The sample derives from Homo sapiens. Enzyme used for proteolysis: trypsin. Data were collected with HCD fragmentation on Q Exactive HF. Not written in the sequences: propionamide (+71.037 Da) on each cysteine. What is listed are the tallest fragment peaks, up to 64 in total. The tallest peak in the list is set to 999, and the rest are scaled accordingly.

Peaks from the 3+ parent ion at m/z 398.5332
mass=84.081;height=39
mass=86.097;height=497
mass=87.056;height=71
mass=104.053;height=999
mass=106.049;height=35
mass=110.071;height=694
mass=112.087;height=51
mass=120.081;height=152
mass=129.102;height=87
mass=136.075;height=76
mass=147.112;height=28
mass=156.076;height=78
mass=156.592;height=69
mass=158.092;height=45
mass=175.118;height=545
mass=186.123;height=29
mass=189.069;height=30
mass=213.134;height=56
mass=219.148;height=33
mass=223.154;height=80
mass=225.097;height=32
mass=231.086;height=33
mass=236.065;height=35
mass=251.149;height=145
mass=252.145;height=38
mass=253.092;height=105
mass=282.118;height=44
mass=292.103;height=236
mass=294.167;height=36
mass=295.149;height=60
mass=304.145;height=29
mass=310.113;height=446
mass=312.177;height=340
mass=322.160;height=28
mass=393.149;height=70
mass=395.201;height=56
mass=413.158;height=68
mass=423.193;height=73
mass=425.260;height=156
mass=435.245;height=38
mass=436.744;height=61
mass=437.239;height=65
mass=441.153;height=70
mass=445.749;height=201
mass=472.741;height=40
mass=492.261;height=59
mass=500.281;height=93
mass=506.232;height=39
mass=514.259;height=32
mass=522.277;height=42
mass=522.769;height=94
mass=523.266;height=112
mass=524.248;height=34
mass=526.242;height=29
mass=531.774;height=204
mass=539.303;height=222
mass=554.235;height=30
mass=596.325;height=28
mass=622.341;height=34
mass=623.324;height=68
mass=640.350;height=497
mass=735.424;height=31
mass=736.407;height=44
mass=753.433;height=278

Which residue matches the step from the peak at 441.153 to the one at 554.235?
With a residue mass of 113.084, leucine or isoleucine (L/I) matches the gap of 113.082.

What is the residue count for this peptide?
10 residues in total.

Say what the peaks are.
175.118 (y1) | 312.177 (y2) | 156.592 (y2 2+) | 425.260 (y3) | 213.134 (y3 2+) | 539.303 (y4) | 640.350 (y5) | 753.433 (y6) | 445.749 (y7 2+) | 531.774 (y9 2+) | 189.069 (b2) | 441.153 (b4) | 554.235 (b5) | 158.092 (y1-NH3) | 294.167 (y2-H2O) | 295.149 (y2-NH3) | 522.277 (y4-NH3) | 622.341 (y5-H2O) | 623.324 (y5-NH3) | 735.424 (y6-H2O) | 736.407 (y6-NH3) | 436.744 (y7-H2O 2+) | 437.239 (y7-NH3 2+) | 522.769 (y9-H2O 2+) | 413.158 (a4) | 526.242 (a5) | 223.154 (HL-CO internal) | 225.097 (DH-CO internal) | 251.149 (HL internal) | 253.092 (DH internal) | 310.113 (GDH internal) | 86.097 (Imm-L/I) | 87.056 (Imm-N) | 104.053 (Imm-M) | 110.071 (Imm-H) | 112.087 (Imm-R-NH3) | 523.266 (y9-H2O 2+ M+1)

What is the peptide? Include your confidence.
  MGDHLTNLHR (near certain, 99%)

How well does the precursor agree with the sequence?
The m/z should be 398.5330 in theory, so the error is +0.5 ppm.

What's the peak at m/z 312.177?
mz=312.177; ion=y2; description=the last 2 residues (HR), charge 1+